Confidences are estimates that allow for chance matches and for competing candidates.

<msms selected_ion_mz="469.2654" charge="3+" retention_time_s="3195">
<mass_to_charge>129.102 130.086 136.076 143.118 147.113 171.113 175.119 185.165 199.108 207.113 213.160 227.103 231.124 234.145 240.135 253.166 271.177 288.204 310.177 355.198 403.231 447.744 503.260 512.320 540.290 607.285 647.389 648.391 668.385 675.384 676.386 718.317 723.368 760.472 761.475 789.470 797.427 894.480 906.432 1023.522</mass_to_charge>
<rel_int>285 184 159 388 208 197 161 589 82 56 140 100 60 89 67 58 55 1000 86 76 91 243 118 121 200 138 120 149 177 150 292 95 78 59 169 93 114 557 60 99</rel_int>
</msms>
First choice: VLGIEPEKHDIR [confident]
Calculated mass: 1404.7725 Da; Error: +1.3 ppm; From protein: Glycine--tRNA ligase alpha subunit (glyQ, Q8RH45); Precursor neutral mass: 1404.774 Da; Residues the ladder does not order: V1-L2, G3-I4
Annotated peaks:
internal LG-CO: 143.118
internal LG: 171.113
y1: 175.119
a2: 185.165
internal EP-CO: 199.108
b2: 213.160
internal EP: 227.103
y2-NH3: 271.177
y2: 288.204
internal PEK: 355.198
y3: 403.231
y7++: 447.744
y8-H2O++: 503.260
y4: 540.290
internal PEKHD: 607.285
y5: 668.385
y6: 797.427
y7: 894.480
y8: 1023.522

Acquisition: The sample was sourced from Fusobacterium nucleatum subsp. nucleatum ATCC 23726. Recorded for this sample: strain: ATCC 23726; material: cells; genome: NZ_CP028109.1. Peptides were generated by digestion with trypsin. Peptides were fragmented with HCD and the spectra were recorded on Orbitrap Fusion.